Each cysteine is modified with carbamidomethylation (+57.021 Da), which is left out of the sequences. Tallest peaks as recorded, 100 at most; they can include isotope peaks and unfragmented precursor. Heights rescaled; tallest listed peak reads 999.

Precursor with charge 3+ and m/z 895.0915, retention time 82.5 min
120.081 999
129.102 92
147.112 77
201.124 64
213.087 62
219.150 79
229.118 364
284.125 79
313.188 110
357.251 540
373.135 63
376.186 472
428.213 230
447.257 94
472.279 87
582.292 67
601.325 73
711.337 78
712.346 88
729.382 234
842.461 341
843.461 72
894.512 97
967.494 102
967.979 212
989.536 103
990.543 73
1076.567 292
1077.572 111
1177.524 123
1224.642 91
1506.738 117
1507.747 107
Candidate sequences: {"IDFVCDPSKDPGEFSFLQEDPIK": "confident"}
Calculated mass: 2682.2523 Da | Error: +0.1 ppm | Share of listed intensity explained: 89% | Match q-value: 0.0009 | Precursor neutral mass: 2682.253 Da | Residues the ladder does not order: I1-D2, V4-D6, P7-D10, P11-F14, P21-I22
Ion assignments: F immonium 120.081, y1-H2O 129.102, y1 147.112, a2 201.124, internal DP 213.087, b2 229.118, internal PGE 284.125, internal PSK 313.188, y3 357.251, internal QED 373.135, b3 376.186, internal DPSK 428.213, y4 472.279, internal PSKDPG 582.292, y5 601.325, y6-NH3 712.346, y6 729.382, y7 842.461, y7 isotope 843.461, y17^2+ 967.494, y8 989.536, y8 isotope 990.543, y9 1076.567, y9 isotope 1077.572, b10 1177.524, y13 1506.738, y13 isotope 1507.747

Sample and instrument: The proteins packaged in purified particles of medusavirus, a large DNA virus from hot spring water that infects Acanthamoeba, were identified. A single shotgun proteomics run of the purified virions was acquired. Digestion of the proteins employed trypsin. Note that the instrument was Q Exactive Plus.